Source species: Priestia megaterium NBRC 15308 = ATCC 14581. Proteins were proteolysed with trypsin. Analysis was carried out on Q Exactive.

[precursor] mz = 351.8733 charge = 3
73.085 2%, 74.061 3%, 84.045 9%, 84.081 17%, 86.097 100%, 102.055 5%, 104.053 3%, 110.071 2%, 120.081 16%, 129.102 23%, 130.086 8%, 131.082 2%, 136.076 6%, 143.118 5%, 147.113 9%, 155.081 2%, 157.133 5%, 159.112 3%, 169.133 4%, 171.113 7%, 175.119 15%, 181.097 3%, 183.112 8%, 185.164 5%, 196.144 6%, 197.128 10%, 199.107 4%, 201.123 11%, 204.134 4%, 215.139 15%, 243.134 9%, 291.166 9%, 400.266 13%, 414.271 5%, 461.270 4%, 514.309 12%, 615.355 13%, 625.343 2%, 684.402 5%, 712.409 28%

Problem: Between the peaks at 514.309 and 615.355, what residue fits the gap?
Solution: The gap equals 101.046 and corresponds to threonine (T), which has a residue mass of 101.048.

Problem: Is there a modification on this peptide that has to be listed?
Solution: No.

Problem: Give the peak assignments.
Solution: 74.06 [immonium T]; 84.05 [immonium E-H2O]; 84.08 [immonium K-NH3]; 86.10 [immonium L/I]; 102.06 [immonium E]; 169.13 [internal VP-CO]; 171.11 [internal PT-CO]; 175.12 [y_1]; 181.10 [internal PT-H2O]; 197.13 [internal VP]; 199.11 [internal PT]; 215.14 [a_2]; 243.13 [b_2]; 400.27 [y_3]; 514.31 [y_4]; 615.36 [y_5]; 712.41 [y_6]

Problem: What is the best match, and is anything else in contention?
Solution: IEVPTNPKR (0.99)

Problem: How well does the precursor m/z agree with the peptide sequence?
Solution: From the calculated m/z, 351.8732, an error of +0.2 ppm follows.

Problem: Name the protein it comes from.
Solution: Periplasmic binding family protein (BG04_5945, A0A0B6AHP9), residues 49 to 57.

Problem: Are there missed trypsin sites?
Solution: Cleavage did not occur after K8; the total is 1.